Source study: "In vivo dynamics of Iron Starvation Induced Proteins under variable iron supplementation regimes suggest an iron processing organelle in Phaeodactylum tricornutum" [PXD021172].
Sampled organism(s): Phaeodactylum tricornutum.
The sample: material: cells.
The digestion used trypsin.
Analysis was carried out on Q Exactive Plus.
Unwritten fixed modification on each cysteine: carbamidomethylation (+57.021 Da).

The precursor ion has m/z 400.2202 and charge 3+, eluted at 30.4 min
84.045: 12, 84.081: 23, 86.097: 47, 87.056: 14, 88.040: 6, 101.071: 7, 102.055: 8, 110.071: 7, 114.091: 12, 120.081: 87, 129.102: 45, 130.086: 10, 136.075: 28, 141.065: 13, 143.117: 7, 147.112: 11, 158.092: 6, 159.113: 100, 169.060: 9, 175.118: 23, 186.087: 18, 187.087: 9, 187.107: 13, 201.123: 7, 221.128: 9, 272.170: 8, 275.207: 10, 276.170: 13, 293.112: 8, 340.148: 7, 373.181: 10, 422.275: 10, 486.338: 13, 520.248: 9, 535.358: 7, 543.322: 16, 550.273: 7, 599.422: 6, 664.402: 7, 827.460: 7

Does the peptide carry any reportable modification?
No, nothing to report.

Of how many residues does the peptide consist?
A total of 10 residues.

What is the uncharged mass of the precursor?
The expression (m/z − 1.00728) × 3 evaluates to 1197.639 Da.

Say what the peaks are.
{"147.11": "y1 +K", "275.21": "y2 +K", "422.28": "y3 +F", "535.36": "y4 +I", "664.40": "y5 +E", "827.46": "y6 +Y", "187.11": "b2 +SV", "129.10": "y1-H2O", "130.09": "y1-NH3", "159.11": "a2", "158.09": "internal-AN-CO", "186.09": "internal-AN", "276.17": "internal-FK", "293.11": "internal-YE", "84.05": "imm E-H2O", "84.08": "imm K-NH3", "86.10": "imm L/I", "87.06": "imm N", "102.06": "imm E", "120.08": "imm F", "136.08": "imm Y"}

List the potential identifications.
SVANYEIFKK - firm

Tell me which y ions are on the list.
y1, y2, y3, y4, y5 and y6.

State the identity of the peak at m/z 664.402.
m/z 664.402 corresponds to y5, i.e. the last 5 residues (EIFKK), charge 1+.

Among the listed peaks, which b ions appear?
b2.